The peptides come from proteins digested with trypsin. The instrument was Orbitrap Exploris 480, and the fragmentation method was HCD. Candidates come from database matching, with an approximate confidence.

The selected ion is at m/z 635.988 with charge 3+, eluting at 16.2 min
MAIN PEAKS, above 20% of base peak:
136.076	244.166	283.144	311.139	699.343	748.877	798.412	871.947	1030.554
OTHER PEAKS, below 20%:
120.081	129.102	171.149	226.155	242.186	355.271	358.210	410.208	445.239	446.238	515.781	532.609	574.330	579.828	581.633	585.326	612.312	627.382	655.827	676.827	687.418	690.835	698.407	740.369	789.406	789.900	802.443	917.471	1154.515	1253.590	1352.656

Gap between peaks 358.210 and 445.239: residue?
The residue matching the gap of 87.029 is serine (S), residue mass 87.032.

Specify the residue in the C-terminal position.
Lysine, written K.

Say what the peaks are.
{"244.166": "y2", "358.210": "y3", "445.239": "y4", "612.312": "y10++", "655.827": "y11++", "699.343": "y12++", "748.877": "y13++", "798.412": "y14++", "532.609": "y14+++", "871.947": "y15++", "581.633": "y15+++", "311.139": "b2", "410.208": "b3", "129.102": "y1-H2O", "226.155": "y2-H2O", "690.835": "y12-NH3++", "740.369": "y13-NH3++", "789.406": "y14-H2O++", "789.900": "y14-NH3++", "283.144": "a2", "120.081": "immonium F", "136.076": "immonium Y"}

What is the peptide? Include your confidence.
YFVVSSHREENISNPK, probability 99%
Further peaks fit a co-eluting peptide: LKIDDIKPSSR (2+, m/z 636.37): b2 242.186, b3 355.271, y4 446.238, y5 574.330, b5 585.326, y6 687.418, b6 698.407, y7 802.443, y8 917.471, y9 1030.554